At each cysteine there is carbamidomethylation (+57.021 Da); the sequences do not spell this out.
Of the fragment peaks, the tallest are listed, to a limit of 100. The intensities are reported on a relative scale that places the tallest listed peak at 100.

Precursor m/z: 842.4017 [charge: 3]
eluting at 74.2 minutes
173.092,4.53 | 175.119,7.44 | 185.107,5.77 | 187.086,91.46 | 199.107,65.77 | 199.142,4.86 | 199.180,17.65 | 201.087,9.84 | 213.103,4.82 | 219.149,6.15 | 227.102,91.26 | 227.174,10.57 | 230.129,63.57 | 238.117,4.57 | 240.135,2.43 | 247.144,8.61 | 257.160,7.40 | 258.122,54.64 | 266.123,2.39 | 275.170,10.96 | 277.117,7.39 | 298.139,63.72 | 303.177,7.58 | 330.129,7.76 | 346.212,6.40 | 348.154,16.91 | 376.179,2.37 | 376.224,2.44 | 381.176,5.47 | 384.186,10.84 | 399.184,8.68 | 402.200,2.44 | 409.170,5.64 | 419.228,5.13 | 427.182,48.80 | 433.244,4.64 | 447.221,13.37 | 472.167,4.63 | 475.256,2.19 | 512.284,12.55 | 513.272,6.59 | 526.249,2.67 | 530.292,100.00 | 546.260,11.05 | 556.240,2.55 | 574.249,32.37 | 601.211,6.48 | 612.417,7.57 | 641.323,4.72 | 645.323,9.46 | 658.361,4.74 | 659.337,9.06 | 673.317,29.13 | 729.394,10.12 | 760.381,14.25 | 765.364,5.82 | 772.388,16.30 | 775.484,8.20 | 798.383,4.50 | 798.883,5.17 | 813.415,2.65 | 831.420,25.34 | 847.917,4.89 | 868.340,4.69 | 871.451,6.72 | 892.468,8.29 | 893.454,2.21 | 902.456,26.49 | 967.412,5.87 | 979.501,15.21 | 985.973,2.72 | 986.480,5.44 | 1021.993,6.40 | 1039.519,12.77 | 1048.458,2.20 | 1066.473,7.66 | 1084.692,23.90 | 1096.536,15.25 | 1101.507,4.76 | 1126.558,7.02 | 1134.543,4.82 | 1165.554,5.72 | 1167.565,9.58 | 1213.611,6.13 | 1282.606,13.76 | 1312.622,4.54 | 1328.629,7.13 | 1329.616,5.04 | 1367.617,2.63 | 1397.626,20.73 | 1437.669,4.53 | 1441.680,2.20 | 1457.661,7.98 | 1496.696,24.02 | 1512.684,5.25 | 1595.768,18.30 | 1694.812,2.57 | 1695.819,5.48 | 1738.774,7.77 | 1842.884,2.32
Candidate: AWPEAEFVVVDDAGHAATEPGTQK
Match confidence: near certain
Elemental formula: C112H165N29O38
Monoisotopic mass: 2524.1870 Da
Cleavages seen: 18 of 23
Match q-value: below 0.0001
Assignments: 530.29: y(5), 298.14: internal PEA, 230.13: a(2), 258.12: b(2), 427.18: internal PEAE, 574.25: internal PEAEF, 673.32: internal PEAEFV, 902.46: y(9), 831.42: y(8), 1496.70: y(15), 1397.63: y(14), 1595.77: y(16), 348.15: internal AEF, 1096.54: y(11), 760.38: y(7), 1282.61: y(13), 447.22: internal AEFV, 1039.52: y(10), 512.28: y(5)-H2O, 275.17: y(2), 384.19: internal PGTQ, 1167.57: y(12), 659.34: y(6), 399.18: internal ATEP, 330.13: internal EAE, 1066.47: b(21)-H2O^2, 257.16: y(2)-H2O, 513.27: y(5)-NH3, 346.21: internal FVV, 986.48: y(19)^2+i, 798.88: y(16)^2+i, 847.92: y(17)^2, 1134.54: y(22)^2, 641.32: y(6)-H2O, 433.24: y(4), 798.38: y(16)^2, 985.97: y(19)^2, 813.42: y(8)-H2O, 376.22: y(3), 266.12: internal AGH, 475.26: internal EFVV
Another precursor seems to contribute: LLEDSFSYANQLGAR, charge 2, m/z 842.42; its peaks: 175.12: y(1), 227.17: b(2), 303.18: y(3), 658.36: y(6), 729.39: y(7), 892.47: y(8), 1126.56: y(10), 1328.63: y(12), 1457.66: y(13)

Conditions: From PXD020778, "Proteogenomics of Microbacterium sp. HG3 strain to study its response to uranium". The analysed material came from Microbacterium sp. Sample conditions: strain: HG3. Protease for the digest: trypsin. The peptides were measured on Q Exactive HF.